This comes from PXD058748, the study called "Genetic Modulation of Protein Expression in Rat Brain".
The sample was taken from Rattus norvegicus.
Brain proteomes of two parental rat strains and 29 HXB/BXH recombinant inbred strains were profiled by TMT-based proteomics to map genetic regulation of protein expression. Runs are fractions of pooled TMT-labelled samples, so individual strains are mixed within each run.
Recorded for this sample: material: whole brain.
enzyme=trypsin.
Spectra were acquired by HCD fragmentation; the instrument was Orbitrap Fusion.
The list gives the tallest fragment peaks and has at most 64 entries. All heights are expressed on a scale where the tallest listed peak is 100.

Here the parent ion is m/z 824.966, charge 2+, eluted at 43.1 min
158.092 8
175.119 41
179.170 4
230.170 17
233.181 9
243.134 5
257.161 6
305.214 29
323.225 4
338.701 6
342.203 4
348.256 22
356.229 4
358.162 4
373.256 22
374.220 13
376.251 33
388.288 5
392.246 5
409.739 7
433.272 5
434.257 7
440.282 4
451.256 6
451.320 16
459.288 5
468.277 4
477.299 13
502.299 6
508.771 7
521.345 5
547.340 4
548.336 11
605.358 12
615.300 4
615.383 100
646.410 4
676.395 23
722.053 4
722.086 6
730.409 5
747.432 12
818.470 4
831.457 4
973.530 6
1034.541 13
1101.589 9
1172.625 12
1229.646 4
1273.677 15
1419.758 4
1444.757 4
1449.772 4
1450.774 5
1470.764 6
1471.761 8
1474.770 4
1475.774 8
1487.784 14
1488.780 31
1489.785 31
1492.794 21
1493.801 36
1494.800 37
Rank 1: [TMTpro]-ATAGAAATDLEVVR
Probability: 0.99
Modifications: a TMTpro tag on the N-terminus | Molecular formula: C64[13C]7H122N18[15N]2O24 | Theoretical neutral mass: 1647.9116 Da | Backbone bonds with an ion: 12 of 13 | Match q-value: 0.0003 | Species: Rattus norvegicus | Residues the ladder does not order: none
Ions assigned:
158.092 → y1-17
175.119 → y1
243.134 → internal-LE
257.161 → y2-17
305.214 → intact tag
342.203 → internal-LEV
348.256 → a1
356.229 → y3-17
358.162 → internal-DLE
373.256 → y3
376.251 → b1
459.288 → b2-18
477.299 → b2
502.299 → y4
548.336 → b3
605.358 → b4
615.383 → y5
676.395 → b5
730.409 → y6
747.432 → b6
818.470 → b7
831.457 → y7
973.530 → y9
1034.541 → b9
1101.589 → y11
1172.625 → y12
1273.677 → y13